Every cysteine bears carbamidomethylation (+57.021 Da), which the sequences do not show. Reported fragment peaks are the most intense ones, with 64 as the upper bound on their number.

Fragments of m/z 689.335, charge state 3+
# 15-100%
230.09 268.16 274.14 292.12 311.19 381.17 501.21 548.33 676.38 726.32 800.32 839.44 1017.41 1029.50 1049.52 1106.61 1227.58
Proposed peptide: CLDWWQAGPIYQIYPR, 0.90
Modifications: only the fixed ones | Elemental formula: C98H136N24O24S | Theoretical neutral mass: 2064.9880 Da | Share of listed intensity explained: 41% | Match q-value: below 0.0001 | Taxon: Mus musculus
Ion assignments: 548.33 is y4; 676.38 is y5; 839.44 is y6; 1017.41 is b8; 1106.61 is y9; 1227.58 is b10

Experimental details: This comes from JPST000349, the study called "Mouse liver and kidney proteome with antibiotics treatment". Organism(s): Mus musculus. The study asks how dysbiosis (altered gut flora, for example after antibiotic treatment) changes protein levels in mouse liver and kidney, focusing on drug-metabolizing enzymes and transporters relevant to pharmacokinetics. Sample conditions: material: kidney. Proteolysis: trypsin. Run on TripleTOF 5600.